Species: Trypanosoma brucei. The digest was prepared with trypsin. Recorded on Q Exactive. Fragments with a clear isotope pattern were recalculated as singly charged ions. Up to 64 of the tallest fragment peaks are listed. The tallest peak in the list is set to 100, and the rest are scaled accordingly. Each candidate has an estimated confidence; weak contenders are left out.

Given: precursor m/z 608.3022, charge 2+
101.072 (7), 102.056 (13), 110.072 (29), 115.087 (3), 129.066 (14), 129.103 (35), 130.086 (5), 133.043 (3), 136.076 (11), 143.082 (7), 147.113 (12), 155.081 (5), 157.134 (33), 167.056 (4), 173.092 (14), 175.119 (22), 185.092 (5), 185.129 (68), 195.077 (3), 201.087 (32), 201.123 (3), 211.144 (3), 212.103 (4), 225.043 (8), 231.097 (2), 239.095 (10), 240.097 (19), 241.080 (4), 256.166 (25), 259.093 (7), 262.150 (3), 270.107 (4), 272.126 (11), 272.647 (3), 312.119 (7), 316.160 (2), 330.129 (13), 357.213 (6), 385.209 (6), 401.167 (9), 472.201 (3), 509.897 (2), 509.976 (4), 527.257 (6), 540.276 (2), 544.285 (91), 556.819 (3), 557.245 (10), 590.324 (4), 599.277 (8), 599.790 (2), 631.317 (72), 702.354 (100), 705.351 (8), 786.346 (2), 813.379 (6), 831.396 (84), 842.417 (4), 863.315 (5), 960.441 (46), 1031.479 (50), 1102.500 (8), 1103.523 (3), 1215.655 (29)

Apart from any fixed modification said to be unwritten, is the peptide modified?
Negative.

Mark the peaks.
102.056 [imm E], 115.087 [internal-AA-CO], 143.082 [internal-AA], 157.134 [a2], 173.092 [internal-AE-CO], 175.119 [y1], 185.092 [internal-SP], 185.129 [b2], 201.087 [internal-AE], 231.097 [internal-EE-CO], 241.080 [internal-EE-H2O], 256.166 [b3], 259.093 [internal-EE], 262.150 [y2], 272.126 [internal-AAE], 312.119 [internal-AEE-H2O], 316.160 [y6++], 330.129 [internal-AEE], 357.213 [a4], 385.209 [b4], 401.167 [internal-AAEE], 527.257 [y5-NH3], 544.285 [y5], 599.790 [p-NH3++], 631.317 [y6], 702.354 [y7], 813.379 [y8-H2O], 831.396 [y8], 960.441 [y9], 1031.479 [y10]

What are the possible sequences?
LAAEEASPANSR
Confidence in the match: high

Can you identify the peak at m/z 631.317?
The ion at m/z 631.317 is y6, corresponding to the last 6 residues (SPANSR), charge 1+.

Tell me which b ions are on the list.
b2, b3 and b4.

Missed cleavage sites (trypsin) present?
No missed sites.

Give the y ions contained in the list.
y1, y2, y5, y6, y7, y8, y9 and y10.